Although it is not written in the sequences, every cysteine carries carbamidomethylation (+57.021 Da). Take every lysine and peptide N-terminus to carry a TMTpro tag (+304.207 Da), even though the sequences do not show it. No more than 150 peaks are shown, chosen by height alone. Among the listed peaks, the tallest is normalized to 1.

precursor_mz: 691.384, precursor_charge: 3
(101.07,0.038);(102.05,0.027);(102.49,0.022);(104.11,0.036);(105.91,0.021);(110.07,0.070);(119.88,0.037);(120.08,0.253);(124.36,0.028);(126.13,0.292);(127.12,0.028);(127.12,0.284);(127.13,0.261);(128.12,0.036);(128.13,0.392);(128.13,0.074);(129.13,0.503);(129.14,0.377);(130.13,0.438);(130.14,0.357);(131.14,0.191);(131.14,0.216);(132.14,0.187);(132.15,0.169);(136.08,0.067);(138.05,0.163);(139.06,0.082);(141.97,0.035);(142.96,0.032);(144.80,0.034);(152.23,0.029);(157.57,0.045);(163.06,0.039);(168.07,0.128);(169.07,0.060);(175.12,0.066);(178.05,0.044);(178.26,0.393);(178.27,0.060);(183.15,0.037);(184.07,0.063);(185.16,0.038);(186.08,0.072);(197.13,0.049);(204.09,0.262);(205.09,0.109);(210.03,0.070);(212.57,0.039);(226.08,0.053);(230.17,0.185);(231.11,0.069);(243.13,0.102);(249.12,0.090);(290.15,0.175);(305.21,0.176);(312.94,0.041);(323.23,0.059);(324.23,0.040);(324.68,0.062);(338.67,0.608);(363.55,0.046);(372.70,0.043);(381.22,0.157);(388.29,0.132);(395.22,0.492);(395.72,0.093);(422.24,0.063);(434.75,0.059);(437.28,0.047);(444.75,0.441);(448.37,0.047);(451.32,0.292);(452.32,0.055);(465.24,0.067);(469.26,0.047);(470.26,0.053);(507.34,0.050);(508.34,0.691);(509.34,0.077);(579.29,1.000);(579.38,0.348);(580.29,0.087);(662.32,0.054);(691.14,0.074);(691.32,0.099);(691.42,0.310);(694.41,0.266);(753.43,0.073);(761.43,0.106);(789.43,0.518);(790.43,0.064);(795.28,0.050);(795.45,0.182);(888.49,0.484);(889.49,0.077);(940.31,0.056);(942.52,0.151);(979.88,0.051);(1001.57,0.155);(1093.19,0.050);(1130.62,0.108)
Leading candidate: CNPLVLEFTDAGK, 0.99
PTMs: only the fixed ones
Monoisotopic mass: 2071.1269 Da
Intensity explained: 60%
Bonds covered: 11 of 12
Neutral mass: 2071.130 Da
Marked peaks: 102.05 [imm E] | 120.08 [imm F] | 126.13 [tag reporter] | 127.12 [tag reporter] | 127.12 [tag reporter] | 127.13 [tag reporter] | 128.12 [tag reporter] | 128.13 [tag reporter] | 128.13 [tag reporter] | 129.13 [tag reporter] | 129.14 [tag reporter] | 130.13 [tag reporter] | 130.14 [tag reporter] | 131.14 [tag reporter] | 131.14 [tag reporter] | 132.14 [tag reporter] | 132.15 [tag reporter] | 231.11 [internal FT-18] | 243.13 [internal LE] | 249.12 [internal FT] | 305.21 [intact tag] | 451.32 [y1] | 452.32 [y1 iso1] | 465.24 [b1] | 508.34 [y2] | 509.34 [y2 iso1] | 579.29 [b2] | 579.38 [y3] | 580.29 [b2 iso1] | 694.41 [y4] | 761.43 [a4] | 789.43 [b4] | 790.43 [b4 iso1] | 795.45 [y5] | 888.49 [b5] | 889.49 [b5 iso1] | 942.52 [y6] | 1001.57 [b6] | 1130.62 [b7]

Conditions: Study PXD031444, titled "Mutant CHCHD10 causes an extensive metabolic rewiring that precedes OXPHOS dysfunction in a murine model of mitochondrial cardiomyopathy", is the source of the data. The sample was taken from Mus musculus. The sample: material: heart. Digestion was done with trypsin. MS2 spectra: HCD, acquired on Orbitrap Fusion Lumos.